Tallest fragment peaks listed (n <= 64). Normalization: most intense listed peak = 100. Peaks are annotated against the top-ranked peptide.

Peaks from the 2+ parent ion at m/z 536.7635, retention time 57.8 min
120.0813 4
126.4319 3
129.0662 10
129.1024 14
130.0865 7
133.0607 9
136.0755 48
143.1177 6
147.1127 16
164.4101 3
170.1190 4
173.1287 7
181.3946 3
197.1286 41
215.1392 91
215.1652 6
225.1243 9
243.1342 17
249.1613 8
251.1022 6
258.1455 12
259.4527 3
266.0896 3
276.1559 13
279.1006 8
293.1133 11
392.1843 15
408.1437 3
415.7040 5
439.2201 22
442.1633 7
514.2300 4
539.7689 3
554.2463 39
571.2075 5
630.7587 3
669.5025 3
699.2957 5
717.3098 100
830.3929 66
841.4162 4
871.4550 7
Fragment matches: 147.1127: y(1)+ +K; 276.1559: y(2)+ +E; 439.2201: y(3)+ +Y; 554.2463: y(4)+ +D; 717.3098: y(5)+ +Y; 830.3929: y(6)+ +I; 415.7040: y(6)++; 243.1342: b(2)+ +EI; 129.1024: y(1)-H2O+; 130.0865: y(1)-NH3+; 258.1455: y(2)-H2O+; 699.2957: y(5)-H2O+; 225.1243: b(2)-H2O+; 215.1392: a(2)+; 293.1133: internal-YE; 392.1843: internal-IYD; 408.1437: internal-DYE; 442.1633: internal-YDY; 571.2075: internal-YDYE; 136.0755: immonium Y
Potential peptides:
#1 EIIYDYEK | toss-up, 50%
#2 EILYDYEK | toss-up, 50%
Leucine and isoleucine cannot be told apart here.

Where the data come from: Species listed for the study: Ramazzottius varieornatus and Hypsibius exemplaris. Sample conditions: material: storage cells; treatment: starved 48 h. The peptides come from proteins digested with trypsin. The instrument in this experiment was Orbitrap Exploris 480; ions were fragmented by HCD.